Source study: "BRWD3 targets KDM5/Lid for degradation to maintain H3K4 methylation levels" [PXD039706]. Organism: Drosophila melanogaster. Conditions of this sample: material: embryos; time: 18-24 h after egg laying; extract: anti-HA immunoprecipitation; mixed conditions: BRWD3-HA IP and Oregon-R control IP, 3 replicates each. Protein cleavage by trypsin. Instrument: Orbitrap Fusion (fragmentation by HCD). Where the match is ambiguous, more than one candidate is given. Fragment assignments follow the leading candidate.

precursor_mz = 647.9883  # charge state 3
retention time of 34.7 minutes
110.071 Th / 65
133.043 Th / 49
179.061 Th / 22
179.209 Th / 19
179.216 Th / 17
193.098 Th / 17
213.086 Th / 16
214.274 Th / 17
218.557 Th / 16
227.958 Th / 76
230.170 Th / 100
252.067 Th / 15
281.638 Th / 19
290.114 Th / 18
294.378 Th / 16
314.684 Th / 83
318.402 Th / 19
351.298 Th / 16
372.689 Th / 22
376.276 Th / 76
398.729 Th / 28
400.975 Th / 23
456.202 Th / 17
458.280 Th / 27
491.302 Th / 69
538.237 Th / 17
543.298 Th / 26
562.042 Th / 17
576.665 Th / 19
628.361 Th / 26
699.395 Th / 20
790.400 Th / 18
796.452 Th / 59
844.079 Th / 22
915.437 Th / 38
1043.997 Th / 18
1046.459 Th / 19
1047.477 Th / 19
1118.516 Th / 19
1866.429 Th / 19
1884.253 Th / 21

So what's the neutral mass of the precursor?
Applying (m/z − 1.00728) × 3 yields 1940.943 Da.

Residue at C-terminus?
The residue is lysine (K).

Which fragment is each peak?
Imm-H	110.071
Imm-C(cam)	133.043
cleaved tag	230.170
y3^2+	314.684
b4^2+	372.689
y1	376.276
y5^2+	398.729
b1	458.280
y2	491.302
b7^2+	538.237
y3	628.361
y4	699.395
y5	796.452
b6	915.437

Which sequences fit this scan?
1) [+229.1629]-K[+100.0160]NDGGNC[+57.0215]APAHDK[+229.1629], fairly confident